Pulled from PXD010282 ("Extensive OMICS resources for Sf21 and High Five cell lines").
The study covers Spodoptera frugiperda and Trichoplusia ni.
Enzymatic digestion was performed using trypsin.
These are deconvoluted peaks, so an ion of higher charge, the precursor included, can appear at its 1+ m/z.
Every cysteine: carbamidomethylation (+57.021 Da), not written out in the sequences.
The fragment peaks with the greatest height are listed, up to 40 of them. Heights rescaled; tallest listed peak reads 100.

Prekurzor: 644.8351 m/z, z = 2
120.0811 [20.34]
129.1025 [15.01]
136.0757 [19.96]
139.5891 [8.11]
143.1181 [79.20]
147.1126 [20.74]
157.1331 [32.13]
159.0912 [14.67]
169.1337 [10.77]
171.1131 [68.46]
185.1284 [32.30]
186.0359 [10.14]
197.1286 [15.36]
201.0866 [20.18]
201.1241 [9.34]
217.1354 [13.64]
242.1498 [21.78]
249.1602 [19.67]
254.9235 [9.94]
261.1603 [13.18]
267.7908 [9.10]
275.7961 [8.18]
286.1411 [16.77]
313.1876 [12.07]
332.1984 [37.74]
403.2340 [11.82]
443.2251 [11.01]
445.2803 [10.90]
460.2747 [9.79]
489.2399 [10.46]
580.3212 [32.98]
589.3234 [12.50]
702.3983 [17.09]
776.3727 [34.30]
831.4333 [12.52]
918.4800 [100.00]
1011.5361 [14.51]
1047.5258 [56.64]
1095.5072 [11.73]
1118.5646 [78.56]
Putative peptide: GLAESELEEALK
Match probability: 0.99
Competing matches: -
PTMs: none
Molecular formula: C55H93N13O22
Monoisotopic mass: 1287.6558 Da
Mass error: -0.1 ppm
Matched intensity: 60%
Organism: Trichoplusia ni
Measured neutral mass: 1287.656 Da
Assigned peaks:
120.0811 [20.34] ?
129.1025 [15.01] y1-H2O
136.0757 [19.96] ?
139.5891 [8.11] ?
143.1181 [79.20] a2
147.1126 [20.74] y1
157.1331 [32.13] internal-LA-CO
159.0912 [14.67] ?
169.1337 [10.77] ?
171.1131 [68.46] b2
185.1284 [32.30] internal-LA
186.0359 [10.14] ?
197.1286 [15.36] ?
201.0866 [20.18] internal-AE
201.1241 [9.34] ?
217.1354 [13.64] ?
242.1498 [21.78] b3
249.1602 [19.67] ?
254.9235 [9.94] ?
261.1603 [13.18] ?
267.7908 [9.10] ?
275.7961 [8.18] ?
286.1411 [16.77] ?
313.1876 [12.07] ?
332.1984 [37.74] ?
403.2340 [11.82] ?
443.2251 [11.01] ?
445.2803 [10.90] ?
460.2747 [9.79] y4
489.2399 [10.46] ?
580.3212 [32.98] ?
589.3234 [12.50] y5
702.3983 [17.09] y6
776.3727 [34.30] ?
831.4333 [12.52] y7
918.4800 [100.00] y8
1011.5361 [14.51] ?
1047.5258 [56.64] y9
1095.5072 [11.73] ?
1118.5646 [78.56] y10